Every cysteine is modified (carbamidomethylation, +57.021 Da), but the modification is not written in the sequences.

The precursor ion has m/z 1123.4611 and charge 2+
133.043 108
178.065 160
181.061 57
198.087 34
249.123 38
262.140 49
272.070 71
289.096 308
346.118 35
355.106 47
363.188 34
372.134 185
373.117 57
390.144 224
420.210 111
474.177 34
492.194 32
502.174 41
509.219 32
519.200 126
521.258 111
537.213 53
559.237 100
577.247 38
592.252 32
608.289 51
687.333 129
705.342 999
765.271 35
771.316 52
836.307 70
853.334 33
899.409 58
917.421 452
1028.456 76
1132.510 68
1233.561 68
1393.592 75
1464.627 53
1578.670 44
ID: CQTFMNACTSQPDPSTGTDK
Est. probability: 99%
Molecular formula: C89H140N26O36S3; Monoisotopic mass: 2244.9086 Da; Matched intensity: 88%; Bond coverage: 15 of 19; Neutral mass: 2244.908 Da; Order taken from the database: C1-Q2, S10-Q11, P12-D13, D19-K20
Assigned peaks: 705.34 = y7; 917.42 = y9; 289.10 = b2; 390.14 = b3; 372.13 = b3-H2O; 687.33 = y7-H2O; 519.20 = b4-H2O; 420.21 = y4; 521.26 = y5; 133.04 = a1; 559.24 = int PSTGTD; 1028.46 = y10-NH3; 1393.59 = y13; 272.07 = b2-NH3; 836.31 = b7-NH3; 1132.51 = y11; 1233.56 = y12; 899.41 = y9-H2O; 373.12 = b3-NH3; 1464.63 = y14; 537.21 = b4; 608.29 = y6; 262.14 = y2; 1578.67 = y15; 249.12 = int TF; 346.12 = int NAC; 765.27 = b6-NH3; 363.19 = y3; 853.33 = b7; 509.22 = a4

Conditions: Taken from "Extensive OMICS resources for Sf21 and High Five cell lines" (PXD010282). The study covers Spodoptera frugiperda and Trichoplusia ni. The sample: strain: Sf21; material: cells; extract: tryptic peptides, high pH reversed-phase prefractionated; method: MaxQuant Andromeda peak list, HCD FTMS. Proteolysis was carried out with trypsin. Processing: isotope clusters collapsed and converted to charge 1; other peaks left as measured.